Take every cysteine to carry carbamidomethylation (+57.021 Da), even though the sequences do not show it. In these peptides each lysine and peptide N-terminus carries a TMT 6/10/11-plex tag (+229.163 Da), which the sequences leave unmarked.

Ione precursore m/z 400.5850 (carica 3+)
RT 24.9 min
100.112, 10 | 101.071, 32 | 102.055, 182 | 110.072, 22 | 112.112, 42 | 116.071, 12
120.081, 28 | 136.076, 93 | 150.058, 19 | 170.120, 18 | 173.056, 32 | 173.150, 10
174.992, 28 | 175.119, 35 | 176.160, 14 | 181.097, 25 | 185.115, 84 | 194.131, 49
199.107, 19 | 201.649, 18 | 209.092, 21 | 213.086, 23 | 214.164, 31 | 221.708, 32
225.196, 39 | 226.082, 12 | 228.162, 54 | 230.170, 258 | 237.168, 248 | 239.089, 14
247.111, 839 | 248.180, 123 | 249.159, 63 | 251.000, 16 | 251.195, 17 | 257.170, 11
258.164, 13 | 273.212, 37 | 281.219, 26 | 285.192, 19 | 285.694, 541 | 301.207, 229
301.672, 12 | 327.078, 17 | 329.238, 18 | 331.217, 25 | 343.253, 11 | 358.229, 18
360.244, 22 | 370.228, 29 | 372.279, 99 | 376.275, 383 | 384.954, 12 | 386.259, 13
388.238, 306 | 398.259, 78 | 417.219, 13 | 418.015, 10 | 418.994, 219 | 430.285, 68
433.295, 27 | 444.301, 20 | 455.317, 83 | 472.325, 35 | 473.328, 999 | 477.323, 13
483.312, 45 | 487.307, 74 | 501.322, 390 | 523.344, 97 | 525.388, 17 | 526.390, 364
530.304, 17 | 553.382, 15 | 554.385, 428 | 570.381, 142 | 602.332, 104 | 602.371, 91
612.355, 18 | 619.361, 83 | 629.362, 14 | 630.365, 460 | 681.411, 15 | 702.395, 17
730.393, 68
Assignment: ASLEPPK
Match confidence: probable
Precursor error: +0.4 ppm | Intensity explained: 53% | Cleavages seen: 6 of 6 | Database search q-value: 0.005 | Protein: Arginine--tRNA ligase (argS, A0ABX6NAA8) | Protein positions: 26-32 | Protein's organism: Oceanidesulfovibrio marinus | Neutral mass: 1198.733 Da
Fragment annotation:
y2: 473.33
y3(2+): 285.69
b4: 630.37
b3: 501.32
y1: 376.28
b2: 388.24
intact tag: 230.17
y2(2+): 237.17
b1: 301.21
imm. E: 102.06
y3: 570.38
a4: 602.37
y2-H2O: 455.32
b3-H2O: 483.31
a1: 273.21
b2-H2O: 370.23
a2: 360.24
b4-H2O: 612.36
y4-H2O: 681.41

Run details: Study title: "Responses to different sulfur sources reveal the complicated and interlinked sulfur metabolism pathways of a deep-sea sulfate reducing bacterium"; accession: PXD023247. This one is from Oceanidesulfovibrio marinus. Experimental condition: run type: fraction series; strain: CS1; material: cells. The proteins underwent trypsin digestion. The instrument was Q Exactive Plus, and the fragmentation method was HCD.